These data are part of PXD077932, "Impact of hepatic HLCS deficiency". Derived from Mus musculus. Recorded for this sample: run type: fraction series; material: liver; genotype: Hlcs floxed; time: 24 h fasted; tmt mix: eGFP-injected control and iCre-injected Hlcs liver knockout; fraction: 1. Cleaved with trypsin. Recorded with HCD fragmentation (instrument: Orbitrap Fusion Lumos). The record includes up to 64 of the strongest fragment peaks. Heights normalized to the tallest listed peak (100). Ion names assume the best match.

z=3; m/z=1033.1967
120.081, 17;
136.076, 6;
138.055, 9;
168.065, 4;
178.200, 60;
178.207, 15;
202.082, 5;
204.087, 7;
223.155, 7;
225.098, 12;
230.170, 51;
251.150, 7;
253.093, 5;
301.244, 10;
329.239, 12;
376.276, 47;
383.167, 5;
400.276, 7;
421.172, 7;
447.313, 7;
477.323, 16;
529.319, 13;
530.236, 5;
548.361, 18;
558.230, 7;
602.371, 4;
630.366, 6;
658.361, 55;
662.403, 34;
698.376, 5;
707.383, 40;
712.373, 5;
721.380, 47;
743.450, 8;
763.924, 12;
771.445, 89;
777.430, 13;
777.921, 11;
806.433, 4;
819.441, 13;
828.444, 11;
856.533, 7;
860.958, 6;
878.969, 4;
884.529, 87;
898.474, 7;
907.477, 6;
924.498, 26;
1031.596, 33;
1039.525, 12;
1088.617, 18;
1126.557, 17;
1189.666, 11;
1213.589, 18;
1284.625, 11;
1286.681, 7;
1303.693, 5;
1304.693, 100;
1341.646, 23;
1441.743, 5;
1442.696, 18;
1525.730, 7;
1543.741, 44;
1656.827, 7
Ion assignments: 1304.693 -> b10, 771.445 -> b5, 884.529 -> b6, 658.361 -> b4, 230.170 -> tag ion, 721.380 -> b11++, 376.276 -> y1, 1543.741 -> y13, 662.403 -> y4, 1031.596 -> b7, 924.498 -> y6, 1341.646 -> y11, 1442.696 -> y12, 1088.617 -> b8, 1213.589 -> y9, 548.361 -> y3, 120.081 -> imm(F), 1126.557 -> y8, 477.323 -> y2, 529.319 -> b3, 819.441 -> b13-H2O++, 777.430 -> y5, 1039.525 -> y7, 329.239 -> b1, 225.098 -> internal DH-CO, 828.444 -> b13++, 1189.666 -> b9, 777.921 -> b12++, 1284.625 -> y10, 301.244 -> a1, 743.450 -> a5, 251.150 -> internal HI, 223.155 -> internal HI-CO, 421.172 -> internal FGTD, 856.533 -> a6, 400.276 -> b2, 898.474 -> b15-H2O++, 1656.827 -> y14, 1286.681 -> b10-H2O, 1525.730 -> y13-H2O, 907.477 -> b15++, 630.366 -> a4, 253.093 -> internal DH, 712.373 -> b11-H2O++, 1441.743 -> b11, 878.969 -> b14++
Best candidate: [TMT6plex]-VAEELIFGTDHITTGASSDFDNATK[TMT6plex] (prob. 0.99)
PTMs: a TMT 6/10/11-plex tag on the N-terminus and a TMT 6/10/11-plex tag on K25
Calculated monoisotopic mass: 3096.5657 Da
Explained intensity: 83%
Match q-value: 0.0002
Protein: ATP-dependent zinc metalloprotease YME1L1 (Yme1l1, O88967)
Measured neutral mass: 3096.568 Da
Residues the ladder does not order: none